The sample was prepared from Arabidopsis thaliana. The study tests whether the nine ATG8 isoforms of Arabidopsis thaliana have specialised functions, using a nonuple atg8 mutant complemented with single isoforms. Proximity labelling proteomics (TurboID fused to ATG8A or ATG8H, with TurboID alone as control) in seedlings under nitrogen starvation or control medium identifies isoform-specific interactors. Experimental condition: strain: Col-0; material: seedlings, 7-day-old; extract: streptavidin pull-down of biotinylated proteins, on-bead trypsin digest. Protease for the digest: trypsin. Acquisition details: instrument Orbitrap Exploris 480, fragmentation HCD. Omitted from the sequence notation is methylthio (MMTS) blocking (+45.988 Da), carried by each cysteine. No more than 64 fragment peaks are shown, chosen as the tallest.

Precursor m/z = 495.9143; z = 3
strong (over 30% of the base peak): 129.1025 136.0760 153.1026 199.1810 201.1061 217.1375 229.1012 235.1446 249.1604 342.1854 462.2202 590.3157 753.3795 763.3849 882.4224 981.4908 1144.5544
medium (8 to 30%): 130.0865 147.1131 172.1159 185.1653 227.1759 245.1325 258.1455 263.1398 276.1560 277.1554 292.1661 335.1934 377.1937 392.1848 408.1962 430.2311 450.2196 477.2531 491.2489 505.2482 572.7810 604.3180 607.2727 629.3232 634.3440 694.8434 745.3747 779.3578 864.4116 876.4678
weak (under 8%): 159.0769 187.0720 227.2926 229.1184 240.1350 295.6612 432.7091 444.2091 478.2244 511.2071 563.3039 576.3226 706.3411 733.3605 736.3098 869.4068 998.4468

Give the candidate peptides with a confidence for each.
PMIYVEYKGEEK [0.99]

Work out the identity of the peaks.
ion	m/z
y1-H2O	129.10
y1-NH3	130.09
immonium Y	136.08
y1	147.11
int. GE-CO	159.08
int. GE	187.07
a2	201.11
int. MI-CO	217.14
b2	229.10
int. VE	229.12
int. YV-CO	235.14
int. MI	245.13
int. IY-CO	249.16
y2-H2O	258.15
int. YV	263.14
y2	276.16
int. IY	277.16
int. YK	292.17
y5^2	295.66
b3	342.19
y6^2	377.19
int. YVE	392.18
int. MIY	408.20
y7-H2O^2	432.71
y4-H2O	444.21
y4	462.22
a4	477.25
y8^2	491.25
b4	505.25
y9^2	572.78
a5	576.32
y5	590.32
b5	604.32
y10^2	629.32
y11^2	694.84
b6	733.36
y6	753.38
y7-H2O	864.41
y7	882.42
y8	981.49
y9	1144.55

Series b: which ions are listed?
b2, b3, b4, b5 and b6.

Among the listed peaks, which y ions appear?
y1, y2, y4, y5, y6, y7, y8, y9, y10 and y11.

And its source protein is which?
Heat shock 70 kDa protein 1 (HSP70-1, P22953), residues 105 to 116 (not unique: other genes encoding it, 1).